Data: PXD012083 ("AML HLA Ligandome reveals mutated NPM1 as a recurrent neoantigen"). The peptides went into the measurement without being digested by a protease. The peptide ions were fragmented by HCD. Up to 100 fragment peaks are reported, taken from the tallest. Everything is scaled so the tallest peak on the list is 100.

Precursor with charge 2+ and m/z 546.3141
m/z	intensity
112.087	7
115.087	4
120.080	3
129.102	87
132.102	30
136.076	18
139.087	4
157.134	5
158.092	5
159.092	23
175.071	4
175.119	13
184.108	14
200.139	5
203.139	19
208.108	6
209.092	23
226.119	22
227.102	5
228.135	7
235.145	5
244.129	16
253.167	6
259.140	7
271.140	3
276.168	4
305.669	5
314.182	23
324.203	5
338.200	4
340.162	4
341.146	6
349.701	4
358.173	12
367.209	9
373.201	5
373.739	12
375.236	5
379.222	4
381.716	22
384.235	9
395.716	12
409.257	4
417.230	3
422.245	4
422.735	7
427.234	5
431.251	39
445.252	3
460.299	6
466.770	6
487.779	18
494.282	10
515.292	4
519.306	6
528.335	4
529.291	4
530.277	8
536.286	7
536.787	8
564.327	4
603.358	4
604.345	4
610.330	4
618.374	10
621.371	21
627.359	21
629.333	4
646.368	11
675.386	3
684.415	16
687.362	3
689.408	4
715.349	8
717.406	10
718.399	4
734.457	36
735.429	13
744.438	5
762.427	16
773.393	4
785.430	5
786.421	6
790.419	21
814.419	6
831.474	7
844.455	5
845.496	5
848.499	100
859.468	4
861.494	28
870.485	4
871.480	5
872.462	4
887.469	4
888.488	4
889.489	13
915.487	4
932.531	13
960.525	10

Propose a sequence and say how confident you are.
DKNIRYVAL
Match confidence: 99%

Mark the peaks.
y7 at 848.499; y6 at 734.457; y1 at 132.102; a7 at 861.494; b5++ at 314.182; b2-H2O at 226.119; y5 at 621.371; b5 at 627.359; b6 at 790.419; y2 at 203.139; Y immonium at 136.076; b2 at 244.129; a6 at 762.427; a8 at 932.531; b7 at 889.489; b6++ at 395.716; b3 at 358.173; b8 at 960.525; NIR internal at 384.235; R-NH3 immonium at 112.087; y7-NH3 at 831.474; b3-NH3 at 341.146; b7-H2O at 871.480; b5-NH3++ at 305.669; b2-NH3 at 227.102; y5-NH3 at 604.345; b5-NH3 at 610.330; b7-NH3 at 872.462; b3-H2O at 340.162; b6-NH3 at 773.393; b7++ at 445.252

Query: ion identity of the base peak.
The ion at m/z 848.499 is y7, corresponding to the last 7 residues (NIRYVAL), charge 1+.

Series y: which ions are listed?
y1, y2, y5, y6 and y7.

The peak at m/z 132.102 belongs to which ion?
The peak at m/z 132.102 comes from y1, that is, the last residue (L), charge 1+.

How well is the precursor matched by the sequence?
Error +0.1 ppm vs. calculated m/z 546.3140.